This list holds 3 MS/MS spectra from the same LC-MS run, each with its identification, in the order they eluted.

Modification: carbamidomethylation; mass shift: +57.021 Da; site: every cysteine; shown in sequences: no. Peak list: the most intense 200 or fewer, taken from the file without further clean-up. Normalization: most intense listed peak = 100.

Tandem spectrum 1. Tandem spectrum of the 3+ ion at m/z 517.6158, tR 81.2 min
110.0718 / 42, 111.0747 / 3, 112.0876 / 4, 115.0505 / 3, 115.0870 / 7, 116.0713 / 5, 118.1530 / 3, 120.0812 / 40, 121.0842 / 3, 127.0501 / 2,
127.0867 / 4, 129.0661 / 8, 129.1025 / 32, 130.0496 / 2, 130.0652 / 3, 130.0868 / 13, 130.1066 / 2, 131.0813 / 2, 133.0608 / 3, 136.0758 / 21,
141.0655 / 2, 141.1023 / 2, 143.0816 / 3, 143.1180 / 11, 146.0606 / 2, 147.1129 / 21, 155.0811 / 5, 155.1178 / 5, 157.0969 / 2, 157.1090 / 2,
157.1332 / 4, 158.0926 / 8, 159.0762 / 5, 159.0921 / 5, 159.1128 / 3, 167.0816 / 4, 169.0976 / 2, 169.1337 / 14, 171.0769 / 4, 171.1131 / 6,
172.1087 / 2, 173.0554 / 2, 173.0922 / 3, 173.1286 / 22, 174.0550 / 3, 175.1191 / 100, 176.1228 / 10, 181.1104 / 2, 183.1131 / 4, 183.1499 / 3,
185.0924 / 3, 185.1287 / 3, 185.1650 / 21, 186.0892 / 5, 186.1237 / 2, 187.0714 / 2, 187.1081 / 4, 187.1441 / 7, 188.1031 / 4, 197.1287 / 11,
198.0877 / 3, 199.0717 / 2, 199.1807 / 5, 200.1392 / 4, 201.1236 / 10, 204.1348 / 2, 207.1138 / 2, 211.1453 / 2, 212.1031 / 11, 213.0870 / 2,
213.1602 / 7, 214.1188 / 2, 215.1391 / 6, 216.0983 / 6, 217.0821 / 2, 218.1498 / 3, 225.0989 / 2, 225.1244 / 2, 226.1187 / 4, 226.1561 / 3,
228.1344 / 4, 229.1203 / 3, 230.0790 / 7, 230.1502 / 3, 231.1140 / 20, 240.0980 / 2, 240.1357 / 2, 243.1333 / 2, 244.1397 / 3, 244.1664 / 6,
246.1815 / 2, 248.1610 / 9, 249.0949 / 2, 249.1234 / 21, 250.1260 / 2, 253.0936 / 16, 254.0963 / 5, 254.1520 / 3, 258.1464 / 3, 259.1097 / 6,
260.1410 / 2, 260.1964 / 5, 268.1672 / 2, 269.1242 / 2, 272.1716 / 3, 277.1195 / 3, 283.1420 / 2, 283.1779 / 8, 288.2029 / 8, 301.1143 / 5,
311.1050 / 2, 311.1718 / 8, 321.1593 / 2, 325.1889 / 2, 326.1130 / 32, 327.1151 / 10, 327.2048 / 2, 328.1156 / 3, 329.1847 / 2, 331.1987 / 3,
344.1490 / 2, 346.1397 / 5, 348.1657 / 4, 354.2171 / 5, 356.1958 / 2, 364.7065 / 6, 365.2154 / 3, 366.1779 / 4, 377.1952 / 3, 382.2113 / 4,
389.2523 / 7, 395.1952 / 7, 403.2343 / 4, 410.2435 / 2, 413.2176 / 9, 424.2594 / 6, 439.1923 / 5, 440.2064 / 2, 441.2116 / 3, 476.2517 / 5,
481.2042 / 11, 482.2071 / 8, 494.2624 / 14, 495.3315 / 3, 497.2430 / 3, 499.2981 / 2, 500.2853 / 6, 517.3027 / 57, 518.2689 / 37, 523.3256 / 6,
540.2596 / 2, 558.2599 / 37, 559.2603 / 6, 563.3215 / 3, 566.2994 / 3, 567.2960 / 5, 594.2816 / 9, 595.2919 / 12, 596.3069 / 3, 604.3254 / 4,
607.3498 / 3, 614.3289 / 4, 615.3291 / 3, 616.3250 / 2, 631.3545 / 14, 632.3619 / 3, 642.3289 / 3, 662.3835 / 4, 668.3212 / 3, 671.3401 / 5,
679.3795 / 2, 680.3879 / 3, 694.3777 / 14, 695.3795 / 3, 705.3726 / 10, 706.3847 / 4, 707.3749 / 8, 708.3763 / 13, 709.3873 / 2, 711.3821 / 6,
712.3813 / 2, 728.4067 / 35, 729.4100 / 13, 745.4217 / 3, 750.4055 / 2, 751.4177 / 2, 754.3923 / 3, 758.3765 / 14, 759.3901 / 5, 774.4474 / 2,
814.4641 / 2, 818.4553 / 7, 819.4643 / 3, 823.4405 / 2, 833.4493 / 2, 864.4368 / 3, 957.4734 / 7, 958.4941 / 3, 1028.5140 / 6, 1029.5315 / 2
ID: LVGGPVAGGDPNQTIR [secure, 99%]
Matched intensity: 26% | Bond coverage: 10 of 15 | Observed mass: 1549.826 Da | Residues the ladder does not order: L1-V2, G8-D10, N12-Q13
Annotation: 175.1191 (y1); 288.2029 (y2); 389.2523 (y3); 631.3545 (y5); 728.4067 (y6); 364.7065 (y6 2+); 957.4734 (y9); 1028.5140 (y10); 213.1602 (b2); 327.2048 (b4); 424.2594 (b5); 523.3256 (b6); 823.4405 (b10); 157.1090 (y1-H2O); 158.0926 (y1-NH3); 186.1237 (y3-H2O 2+); 499.2981 (y4-H2O); 500.2853 (y4-NH3); 614.3289 (y5-NH3); 711.3821 (y6-NH3); 356.1958 (y6-NH3 2+); 413.2176 (y7-H2O 2+); 185.1650 (a2); 495.3315 (a6); 186.0892 (int AGG); 212.1031 (int GGP); 214.1188 (int VGG); 228.1344 (int VAG); 230.0790 (int GGD); 254.1520 (int GPV); 268.1672 (int PVA); 301.1143 (int AGGD); 311.1718 (int VGGP); 325.1889 (int GPVA); 382.2113 (int PVAGG); 441.2116 (int PNQT); 112.0876 (R-NH3 immonium); 176.1228 (y1 isotope); 632.3619 (y5 isotope); 712.3813 (y6-NH3 isotope); 729.4100 (y6 isotope)

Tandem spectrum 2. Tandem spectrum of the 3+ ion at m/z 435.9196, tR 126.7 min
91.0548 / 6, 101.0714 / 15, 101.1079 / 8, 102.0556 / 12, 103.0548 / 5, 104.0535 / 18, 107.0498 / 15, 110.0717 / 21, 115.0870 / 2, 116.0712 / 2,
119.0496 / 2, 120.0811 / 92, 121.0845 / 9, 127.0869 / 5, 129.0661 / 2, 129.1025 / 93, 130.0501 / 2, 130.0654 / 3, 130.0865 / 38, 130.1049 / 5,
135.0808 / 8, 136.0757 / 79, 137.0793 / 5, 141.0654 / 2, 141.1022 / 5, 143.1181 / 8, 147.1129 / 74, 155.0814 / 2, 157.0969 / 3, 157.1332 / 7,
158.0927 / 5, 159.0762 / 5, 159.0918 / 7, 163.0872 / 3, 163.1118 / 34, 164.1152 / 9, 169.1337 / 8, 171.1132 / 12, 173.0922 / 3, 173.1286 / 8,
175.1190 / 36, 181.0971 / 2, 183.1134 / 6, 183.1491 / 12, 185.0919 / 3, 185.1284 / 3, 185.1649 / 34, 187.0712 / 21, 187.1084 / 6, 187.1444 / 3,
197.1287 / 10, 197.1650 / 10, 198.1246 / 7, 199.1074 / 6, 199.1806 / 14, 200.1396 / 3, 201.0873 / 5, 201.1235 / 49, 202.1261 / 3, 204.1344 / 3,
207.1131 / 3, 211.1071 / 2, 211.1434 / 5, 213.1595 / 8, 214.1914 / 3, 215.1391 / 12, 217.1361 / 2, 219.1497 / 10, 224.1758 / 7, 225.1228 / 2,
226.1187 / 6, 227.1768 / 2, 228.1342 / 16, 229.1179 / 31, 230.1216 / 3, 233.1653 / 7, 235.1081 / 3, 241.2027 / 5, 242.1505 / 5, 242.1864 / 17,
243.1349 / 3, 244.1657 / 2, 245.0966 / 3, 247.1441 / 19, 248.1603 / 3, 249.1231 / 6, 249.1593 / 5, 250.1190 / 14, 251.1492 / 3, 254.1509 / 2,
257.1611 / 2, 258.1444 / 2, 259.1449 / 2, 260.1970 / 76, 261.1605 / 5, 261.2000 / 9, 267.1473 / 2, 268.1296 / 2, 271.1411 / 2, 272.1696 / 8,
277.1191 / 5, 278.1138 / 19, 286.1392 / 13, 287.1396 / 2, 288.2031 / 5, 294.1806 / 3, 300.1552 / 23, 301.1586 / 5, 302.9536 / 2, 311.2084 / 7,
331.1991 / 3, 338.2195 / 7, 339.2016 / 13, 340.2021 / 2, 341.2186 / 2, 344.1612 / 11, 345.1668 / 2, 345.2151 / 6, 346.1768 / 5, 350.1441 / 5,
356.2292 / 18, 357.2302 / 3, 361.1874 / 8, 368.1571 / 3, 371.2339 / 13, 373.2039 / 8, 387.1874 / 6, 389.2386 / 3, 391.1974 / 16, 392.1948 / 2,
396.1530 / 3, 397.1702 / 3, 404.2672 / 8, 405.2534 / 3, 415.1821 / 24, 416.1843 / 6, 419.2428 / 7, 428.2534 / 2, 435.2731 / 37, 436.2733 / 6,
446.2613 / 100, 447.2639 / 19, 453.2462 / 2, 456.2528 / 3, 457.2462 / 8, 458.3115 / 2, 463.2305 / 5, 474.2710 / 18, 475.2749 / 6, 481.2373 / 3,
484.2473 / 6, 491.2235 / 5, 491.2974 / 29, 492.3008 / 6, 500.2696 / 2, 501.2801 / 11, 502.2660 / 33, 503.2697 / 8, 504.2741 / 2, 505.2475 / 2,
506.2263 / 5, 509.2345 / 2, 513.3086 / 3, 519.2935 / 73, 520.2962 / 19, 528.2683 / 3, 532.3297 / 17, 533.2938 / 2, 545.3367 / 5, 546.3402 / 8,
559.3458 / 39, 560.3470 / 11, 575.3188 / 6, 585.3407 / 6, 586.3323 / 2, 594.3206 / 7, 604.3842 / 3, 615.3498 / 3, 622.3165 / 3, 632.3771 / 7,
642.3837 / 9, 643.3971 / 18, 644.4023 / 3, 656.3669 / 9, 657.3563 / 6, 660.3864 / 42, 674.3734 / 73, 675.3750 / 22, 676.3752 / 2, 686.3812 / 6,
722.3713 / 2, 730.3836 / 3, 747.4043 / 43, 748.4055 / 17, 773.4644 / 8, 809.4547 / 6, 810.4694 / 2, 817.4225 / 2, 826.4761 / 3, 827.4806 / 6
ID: KLNYLDIGEIK [secure, 99%]
Matched intensity: 48% | Bond coverage: 9 of 10 | Observed mass: 1304.737 Da | Residues the ladder does not order: K1-L2
Annotation: 147.1129 (y1); 260.1970 (y2); 389.2386 (y3); 446.2613 (y4); 559.3458 (y5); 674.3734 (y6); 242.1864 (b2); 356.2292 (b3); 519.2935 (b4); 632.3771 (b5); 747.4043 (b6); 129.1025 (y1-H2O); 130.0865 (y1-NH3); 428.2534 (y4-H2O); 656.3669 (y6-H2O); 224.1758 (b2-H2O); 338.2195 (b3-H2O); 339.2016 (b3-NH3); 501.2801 (b4-H2O); 502.2660 (b4-NH3); 615.3498 (b5-NH3); 730.3836 (b6-NH3); 101.1079 (a1); 214.1914 (a2); 491.2974 (a4); 604.3842 (a5); 286.1392 (int DIG); 300.1552 (int IGE); 391.1974 (int LNY); 415.1821 (int DIGE); 506.2263 (int NYLD); 102.0556 (E immonium); 136.0757 (Y immonium); 137.0793 (Y immonium isotope); 261.2000 (y2 isotope); 287.1396 (int DIG isotope); 301.1586 (int IGE isotope); 340.2021 (b3-NH3 isotope); 357.2302 (b3 isotope); 416.1843 (int DIGE isotope); 447.2639 (y4 isotope); 492.3008 (a4 isotope); 503.2697 (b4-NH3 isotope); 504.2741 (b4-NH3 2nd isotope); 520.2962 (b4 isotope); 560.3470 (y5 isotope); 675.3750 (y6 isotope); 676.3752 (y6 2nd isotope); 748.4055 (b6 isotope)

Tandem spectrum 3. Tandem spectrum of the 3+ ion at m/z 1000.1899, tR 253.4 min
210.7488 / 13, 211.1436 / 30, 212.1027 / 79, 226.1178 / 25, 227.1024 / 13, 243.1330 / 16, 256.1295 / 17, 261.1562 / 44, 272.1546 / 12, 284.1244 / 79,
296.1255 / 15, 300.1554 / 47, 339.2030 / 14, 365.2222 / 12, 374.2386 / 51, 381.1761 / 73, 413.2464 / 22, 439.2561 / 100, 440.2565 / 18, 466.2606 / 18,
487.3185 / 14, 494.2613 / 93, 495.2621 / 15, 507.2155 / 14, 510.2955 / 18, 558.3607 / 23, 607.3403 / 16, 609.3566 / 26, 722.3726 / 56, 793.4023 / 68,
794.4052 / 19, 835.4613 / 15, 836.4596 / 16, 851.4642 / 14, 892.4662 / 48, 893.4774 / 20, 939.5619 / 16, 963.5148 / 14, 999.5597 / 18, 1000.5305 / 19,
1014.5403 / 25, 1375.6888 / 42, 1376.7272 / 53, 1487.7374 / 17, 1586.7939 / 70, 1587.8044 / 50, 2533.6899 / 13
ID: GVQ(deam)PLLDAVLEYLPNPSEVQNYAILNK [probable, 85%] / none of these [outside chance, 15%]
Matched intensity: 24% | Bond coverage: 9 of 26 | Observed mass: 2997.548 Da | Residues the ladder does not order: G1-L6, D7-L13, P14-N15, P16-V19, N21-Y22, N26-K27
Annotation: 261.1562 (y2); 374.2386 (y3); 487.3185 (y4); 558.3607 (y5); 835.4613 (y7); 963.5148 (y8); 1375.6888 (y12); 1586.7939 (y14); 609.3566 (b6); 836.4596 (y7 isotope); 1587.8044 (y14 isotope)

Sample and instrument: The sample was prepared from Homo sapiens. Conditions of this sample: material: cell line; strain: COV318. Protein cleavage by trypsin. Peptides were fragmented with HCD.